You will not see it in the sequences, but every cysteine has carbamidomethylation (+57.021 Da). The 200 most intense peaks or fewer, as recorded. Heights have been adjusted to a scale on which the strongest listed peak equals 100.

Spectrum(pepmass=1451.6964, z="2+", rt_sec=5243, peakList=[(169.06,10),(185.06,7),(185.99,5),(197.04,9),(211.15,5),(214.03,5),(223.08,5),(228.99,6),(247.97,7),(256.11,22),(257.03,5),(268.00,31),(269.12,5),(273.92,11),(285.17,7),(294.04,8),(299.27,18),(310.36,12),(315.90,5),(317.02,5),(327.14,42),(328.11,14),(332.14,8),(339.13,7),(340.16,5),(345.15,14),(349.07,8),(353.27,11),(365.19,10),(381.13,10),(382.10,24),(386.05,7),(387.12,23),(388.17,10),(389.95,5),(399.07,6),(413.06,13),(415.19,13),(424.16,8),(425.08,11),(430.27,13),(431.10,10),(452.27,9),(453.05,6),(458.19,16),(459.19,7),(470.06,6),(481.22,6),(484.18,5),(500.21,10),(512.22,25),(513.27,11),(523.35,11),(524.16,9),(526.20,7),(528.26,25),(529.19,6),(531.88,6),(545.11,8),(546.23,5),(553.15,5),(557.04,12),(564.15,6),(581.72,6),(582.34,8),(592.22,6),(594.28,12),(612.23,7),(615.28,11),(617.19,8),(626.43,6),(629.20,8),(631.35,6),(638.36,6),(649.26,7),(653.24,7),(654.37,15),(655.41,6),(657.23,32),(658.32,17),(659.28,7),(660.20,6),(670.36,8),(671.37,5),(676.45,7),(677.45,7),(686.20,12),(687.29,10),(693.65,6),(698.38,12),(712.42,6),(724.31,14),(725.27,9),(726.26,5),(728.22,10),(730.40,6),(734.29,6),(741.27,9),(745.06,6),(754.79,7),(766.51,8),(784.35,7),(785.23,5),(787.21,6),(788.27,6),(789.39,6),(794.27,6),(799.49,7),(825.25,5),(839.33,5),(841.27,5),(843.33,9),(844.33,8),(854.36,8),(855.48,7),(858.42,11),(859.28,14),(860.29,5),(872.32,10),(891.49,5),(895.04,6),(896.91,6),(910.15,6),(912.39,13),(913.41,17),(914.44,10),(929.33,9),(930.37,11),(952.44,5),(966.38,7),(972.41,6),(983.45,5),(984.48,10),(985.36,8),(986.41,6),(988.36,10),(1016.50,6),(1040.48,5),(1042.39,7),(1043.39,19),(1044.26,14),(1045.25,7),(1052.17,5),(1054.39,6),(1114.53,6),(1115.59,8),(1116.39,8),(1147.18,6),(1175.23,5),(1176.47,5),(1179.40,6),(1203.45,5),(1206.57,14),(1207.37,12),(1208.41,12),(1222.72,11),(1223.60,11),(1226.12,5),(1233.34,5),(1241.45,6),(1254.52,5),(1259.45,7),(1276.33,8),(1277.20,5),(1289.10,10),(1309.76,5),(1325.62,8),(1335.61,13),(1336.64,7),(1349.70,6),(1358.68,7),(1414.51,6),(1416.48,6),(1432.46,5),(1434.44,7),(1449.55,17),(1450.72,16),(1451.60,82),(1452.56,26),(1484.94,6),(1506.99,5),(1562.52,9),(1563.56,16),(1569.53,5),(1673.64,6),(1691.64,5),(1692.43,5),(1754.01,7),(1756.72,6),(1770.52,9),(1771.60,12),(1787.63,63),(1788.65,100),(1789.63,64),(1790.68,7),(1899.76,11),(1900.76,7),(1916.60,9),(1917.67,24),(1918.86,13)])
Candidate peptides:
1) LAAAMPVAFLEPQ[+0.9840]LNEYNACSVYTTK [60%]
2) LAAAMPVAFLEPQLN[+0.9840]EYNACSVYTTK [25%]
3) another sequence or form [15%]
Source protein: Ryanodine receptor 1 (RYR1, P21817)
Residues: 3197-3222
Taxon: Homo sapiens
Assignments (top candidate): 349.07 is y(3); 512.22 is y(4); 698.38 is y(6); 858.42 is y(7); 929.33 is y(8); 1043.39 is y(9); 1206.57 is y(10); 1335.61 is y(11); 1449.55 is y(12); 1562.52 is y(13); 1691.64 is y(14); 1788.65 is y(15); 1917.67 is y(16); 185.06 is b(2); 256.11 is b(3); 327.14 is b(4); 458.19 is b(5); 654.37 is b(7); 872.32 is b(9); 1114.53 is b(11); 332.14 is y(3)-NH3; 594.28 is y(5)-NH3; 912.39 is y(8)-NH3; 1673.64 is y(14)-H2O; 1899.76 is y(16)-H2O; 854.36 is b(9)-H2O; 430.27 is a(5); 513.27 is y(4) M+1; 655.41 is b(7) M+1; 1044.26 is y(9) M+1; 1336.64 is y(11) M+1; 1450.72 is y(12) M+1; 1789.63 is y(15) M+1; 1918.86 is y(16) M+1

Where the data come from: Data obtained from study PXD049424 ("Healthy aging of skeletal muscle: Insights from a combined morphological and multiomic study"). Biological source: Homo sapiens. Experimental condition: material: skeletal muscle biopsy; clinical group: healthy (no neuromuscular disorder); extract: whole tissue protein lysate, tryptic digest. Protease: trypsin. Acquisition: HCD on Orbitrap Fusion Lumos. Fragment m/z values are accurate only to about 0.5.